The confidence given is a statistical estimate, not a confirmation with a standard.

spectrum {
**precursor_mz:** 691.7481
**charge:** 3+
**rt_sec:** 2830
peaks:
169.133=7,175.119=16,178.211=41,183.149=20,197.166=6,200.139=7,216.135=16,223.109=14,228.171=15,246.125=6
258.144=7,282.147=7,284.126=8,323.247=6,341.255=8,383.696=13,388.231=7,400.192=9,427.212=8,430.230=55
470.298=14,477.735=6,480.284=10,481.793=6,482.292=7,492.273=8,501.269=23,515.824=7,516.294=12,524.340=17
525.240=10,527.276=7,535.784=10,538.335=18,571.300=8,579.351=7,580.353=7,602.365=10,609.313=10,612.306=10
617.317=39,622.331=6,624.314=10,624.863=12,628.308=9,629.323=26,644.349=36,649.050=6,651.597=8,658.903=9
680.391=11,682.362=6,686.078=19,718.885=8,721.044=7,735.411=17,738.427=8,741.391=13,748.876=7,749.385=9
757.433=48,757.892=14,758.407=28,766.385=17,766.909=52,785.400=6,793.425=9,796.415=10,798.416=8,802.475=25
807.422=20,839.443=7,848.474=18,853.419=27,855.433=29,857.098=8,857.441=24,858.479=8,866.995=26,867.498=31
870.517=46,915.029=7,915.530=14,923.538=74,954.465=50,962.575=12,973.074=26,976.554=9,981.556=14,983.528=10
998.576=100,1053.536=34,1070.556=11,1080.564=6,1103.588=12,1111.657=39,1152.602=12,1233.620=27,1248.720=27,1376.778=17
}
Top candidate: KVIEKVQHIQLLQQNVR (confident)
Modified residues: none
Calculated mass: 2072.2218 Da
Mass error: +0.3 ppm
Matched intensity: 42%
Bond coverage: 15 of 16
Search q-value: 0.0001
Residues whose order the peaks leave open: N15-V16
Assigned peaks: 175.119 [y1]; 228.171 [b2]; 323.247 [b3-H2O]; 341.255 [b3]; 388.231 [y3]; 470.298 [b4]; 481.793 [b8 2+]; 482.292 [b8 2+ M+1]; 516.294 [y4]; 538.335 [b9 2+]; 602.365 [b10 2+]; 624.863 [y10 2+]; 644.349 [y5]; 649.050 [y16 3+]; 658.903 [b11 2+]; 686.078 [precursor-NH3 3+]; 738.427 [y12 2+]; 757.433 [y6]; 802.475 [y13 2+]; 858.479 [y14-NH3 2+]; 866.995 [y14 2+]; 867.498 [y14 2+ M+1]; 870.517 [y7]; 915.029 [y15-NH3 2+]; 915.530 [y15-NH3 2+ M+1]; 923.538 [y15 2+]; 962.575 [b8]; 973.074 [y16 2+]; 981.556 [y8-NH3]; 998.576 [y8]; 1111.657 [y9]; 1248.720 [y10]; 1376.778 [y11]
Probable second peptide in the scan: YSKNILDRQDPPSVVVTSHQAPGEK [z=4] - 430.230 [y4]; 501.269 [y5]; 629.323 [y6]; 766.385 [y7]; 853.419 [y8]; 954.465 [y9]; 1053.536 [y10]; 1152.602 [y11]; 1233.620 [b10]

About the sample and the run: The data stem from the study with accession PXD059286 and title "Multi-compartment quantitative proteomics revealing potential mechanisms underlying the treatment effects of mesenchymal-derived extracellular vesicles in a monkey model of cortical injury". The sample under study is from Macaca mulatta. Conditions of this sample: material: depleted plasma; health: cortical injury of primary motor cortex; time: 14 days after injury (before second infusion). The peptides come from proteins digested with trypsin. Fragment spectra were generated by HCD and measured on Orbitrap Fusion Lumos.